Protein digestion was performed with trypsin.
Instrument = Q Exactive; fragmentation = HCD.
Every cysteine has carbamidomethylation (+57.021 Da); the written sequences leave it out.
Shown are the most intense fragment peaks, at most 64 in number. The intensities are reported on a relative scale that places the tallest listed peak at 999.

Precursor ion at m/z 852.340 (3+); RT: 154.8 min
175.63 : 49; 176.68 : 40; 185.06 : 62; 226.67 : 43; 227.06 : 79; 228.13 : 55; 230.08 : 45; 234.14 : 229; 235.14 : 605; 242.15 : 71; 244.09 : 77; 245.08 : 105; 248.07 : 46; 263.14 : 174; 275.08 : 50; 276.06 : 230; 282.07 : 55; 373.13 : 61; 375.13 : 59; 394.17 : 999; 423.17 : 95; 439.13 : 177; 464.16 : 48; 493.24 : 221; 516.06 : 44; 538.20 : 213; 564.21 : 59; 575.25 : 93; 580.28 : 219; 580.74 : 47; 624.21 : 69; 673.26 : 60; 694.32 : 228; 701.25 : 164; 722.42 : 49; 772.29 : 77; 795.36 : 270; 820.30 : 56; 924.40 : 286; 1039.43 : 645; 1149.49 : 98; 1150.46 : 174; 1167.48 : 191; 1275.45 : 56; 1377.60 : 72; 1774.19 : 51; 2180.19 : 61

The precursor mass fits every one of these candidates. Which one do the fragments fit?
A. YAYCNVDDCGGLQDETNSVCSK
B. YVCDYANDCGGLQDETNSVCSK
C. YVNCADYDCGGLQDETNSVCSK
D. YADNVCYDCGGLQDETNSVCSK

Option B, YVCDYANDCGGLQDETNSVCSK. How many b and y ions does each candidate match? 10 for A, 15 for B, 11 for C and 10 for D.

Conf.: very high, 99%
Matched peaks: 227.06 internal-DE-H2O, 228.13 internal-GGL, 230.08 internal-ND, 234.14 y2, 235.14 a2, 242.15 internal-LQ, 244.09 internal-QD, 245.08 internal-DE, 248.07 internal-CS, 263.14 b2, 275.08 internal-CGG, 276.06 internal-CD, 373.13 internal-QDE, 375.13 internal-VCD, 394.17 y3, 423.17 b3, 439.13 internal-CDY, 493.24 y4, 538.20 b4, 575.25 y10-H2O²⁺, 580.28 y5, 673.26 a5, 694.32 y6, 701.25 b5, 772.29 b6, 795.36 y7, 924.40 y8, 1039.43 y9, 1149.49 y10-H2O, 1150.46 y10-NH3, 1167.48 y10, 1275.45 b11, 1377.60 y13-NH3